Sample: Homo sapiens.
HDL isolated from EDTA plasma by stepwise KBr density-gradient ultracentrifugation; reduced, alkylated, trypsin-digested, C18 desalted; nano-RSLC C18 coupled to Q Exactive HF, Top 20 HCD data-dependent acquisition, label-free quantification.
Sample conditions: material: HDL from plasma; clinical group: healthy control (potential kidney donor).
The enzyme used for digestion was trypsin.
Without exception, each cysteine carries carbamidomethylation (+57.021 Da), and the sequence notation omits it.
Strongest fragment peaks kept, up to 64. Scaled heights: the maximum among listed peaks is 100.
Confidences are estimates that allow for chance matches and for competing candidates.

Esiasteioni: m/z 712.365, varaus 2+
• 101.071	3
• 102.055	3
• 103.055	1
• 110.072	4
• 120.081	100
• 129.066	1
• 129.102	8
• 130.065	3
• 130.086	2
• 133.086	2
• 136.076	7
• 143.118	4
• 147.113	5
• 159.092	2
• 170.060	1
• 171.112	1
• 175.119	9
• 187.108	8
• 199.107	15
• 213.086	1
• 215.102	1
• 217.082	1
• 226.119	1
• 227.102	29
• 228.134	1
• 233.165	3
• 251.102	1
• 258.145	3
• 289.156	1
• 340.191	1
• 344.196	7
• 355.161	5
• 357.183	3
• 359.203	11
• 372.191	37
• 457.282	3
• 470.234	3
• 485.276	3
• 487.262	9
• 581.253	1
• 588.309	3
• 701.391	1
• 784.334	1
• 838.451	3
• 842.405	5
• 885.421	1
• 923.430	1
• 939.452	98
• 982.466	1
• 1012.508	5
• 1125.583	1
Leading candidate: (-17.03)-QIFLPEPEQPSR
Assignment confidence: high
Not ruled out: none found
Elemental formula: C65H98N16O20; Bonds covered: 7 of 11; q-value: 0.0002; Protein: Integrin alpha-IIb (ITGA2B, P08514); Residues: 891-902; Taxon: Homo sapiens; Measured neutral mass: 1422.715 Da
Fragment assignments:
• 101.071	3 imm. Q
• 102.055	3 imm. E
• 103.055	1 ?
• 110.072	4 ?
• 120.081	100 imm. F
• 129.066	1 ?
• 129.102	8 ?
• 130.065	3 ?
• 130.086	2 ?
• 133.086	2 ?
• 136.076	7 ?
• 143.118	4 ?
• 147.113	5 ?
• 159.092	2 ?
• 170.060	1 ?
• 171.112	1 ?
• 175.119	9 y1
• 187.108	8 ?
• 199.107	15 internal PE-CO
• 213.086	1 ?
• 215.102	1 ?
• 217.082	1 ?
• 226.119	1 internal QP
• 227.102	29 internal PE
• 228.134	1 ?
• 233.165	3 ?
• 251.102	1 ?
• 258.145	3 ?
• 289.156	1 ?
• 340.191	1 ?
• 344.196	7 a3
• 355.161	5 b3-NH3
• 357.183	3 y6^2
• 359.203	11 y3
• 372.191	37 b3
• 457.282	3 a4
• 470.234	3 y8^2
• 485.276	3 b4
• 487.262	9 y4
• 581.253	1 internal PEPEQ
• 588.309	3 ?
• 701.391	1 ?
• 784.334	1 ?
• 838.451	3 ?
• 842.405	5 y7
• 885.421	1 ?
• 923.430	1 ?
• 939.452	98 y8
• 982.466	1 ?
• 1012.508	5 ?
• 1125.583	1 ?
Further peaks fit a co-eluting peptide: NWRDPDQTDGLGLSYLSSHIANVER, 4+, precursor 711.60. Ions: 588.309 -> y5; 701.391 -> y6; 784.334 -> b6; 838.451 -> y7